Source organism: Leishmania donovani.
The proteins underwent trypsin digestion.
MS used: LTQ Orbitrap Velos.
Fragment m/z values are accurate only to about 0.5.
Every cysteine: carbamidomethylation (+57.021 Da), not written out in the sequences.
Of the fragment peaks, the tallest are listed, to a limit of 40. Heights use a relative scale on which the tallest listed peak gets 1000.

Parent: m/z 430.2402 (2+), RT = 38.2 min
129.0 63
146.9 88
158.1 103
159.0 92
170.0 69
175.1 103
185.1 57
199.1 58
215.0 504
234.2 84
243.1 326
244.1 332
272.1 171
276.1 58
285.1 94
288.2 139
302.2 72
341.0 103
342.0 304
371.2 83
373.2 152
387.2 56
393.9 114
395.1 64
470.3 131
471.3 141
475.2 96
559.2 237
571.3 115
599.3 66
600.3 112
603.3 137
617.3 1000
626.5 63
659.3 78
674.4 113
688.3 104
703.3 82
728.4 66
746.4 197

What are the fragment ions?
129.0 y1-H2O | 146.9 y1 | 215.0 a2 | 234.2 y2 | 243.1 b2 | 371.2 y3 | 470.3 y4 | 471.3 b4-H2O | 599.3 y5-H2O | 617.3 y5 | 626.5 b5 | 728.4 y6-H2O | 746.4 y6

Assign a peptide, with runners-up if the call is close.
1. IEFVHSK - 0.99

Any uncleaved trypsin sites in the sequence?
It has none.

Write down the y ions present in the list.
y1, y2, y3, y4, y5 and y6.

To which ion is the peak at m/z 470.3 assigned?
The ion at m/z 470.3 is y4, corresponding to the last 4 residues (VHSK), charge 1+.

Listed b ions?
b2 and b5.